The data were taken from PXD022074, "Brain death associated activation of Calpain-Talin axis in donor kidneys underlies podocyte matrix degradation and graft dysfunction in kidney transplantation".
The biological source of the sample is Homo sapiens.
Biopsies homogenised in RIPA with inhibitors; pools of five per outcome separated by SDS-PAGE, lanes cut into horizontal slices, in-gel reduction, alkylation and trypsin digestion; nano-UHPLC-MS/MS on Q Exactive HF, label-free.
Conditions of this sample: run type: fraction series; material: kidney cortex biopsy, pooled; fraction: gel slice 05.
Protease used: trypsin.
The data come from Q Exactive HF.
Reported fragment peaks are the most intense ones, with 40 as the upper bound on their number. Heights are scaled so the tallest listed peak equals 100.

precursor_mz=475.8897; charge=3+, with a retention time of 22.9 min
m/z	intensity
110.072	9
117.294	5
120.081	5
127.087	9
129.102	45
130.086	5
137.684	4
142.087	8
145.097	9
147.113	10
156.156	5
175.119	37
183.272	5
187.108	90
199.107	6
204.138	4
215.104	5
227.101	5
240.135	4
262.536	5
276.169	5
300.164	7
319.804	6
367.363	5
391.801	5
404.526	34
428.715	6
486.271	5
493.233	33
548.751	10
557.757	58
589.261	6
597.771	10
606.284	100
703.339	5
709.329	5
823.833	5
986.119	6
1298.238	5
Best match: DVPEEQEHMRR (firm, 99%)
Elemental formula: C57H92N20O21S
Theoretical neutral mass: 1424.6467 Da
Precursor mass error: +0.4 ppm
Explained intensity: 69%
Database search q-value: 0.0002
Source protein: 1-acyl-sn-glycerol-3-phosphate acyltransferase epsilon (AGPAT5, Q9NUQ2)
Protein positions: 269-279
Assigned peaks: 175.119 (y1+), 300.164 (y4++), 428.715 (y6++), 493.233 (y7++), 557.757 (y8++), 606.284 (y9++), 404.526 (y9+++), 215.104 (b2+), 548.751 (y8-H2O++), 597.771 (y9-NH3++), 187.108 (a2+), 199.107 (internal-PE-CO), 227.101 (internal-PE), 110.072 (H immonium)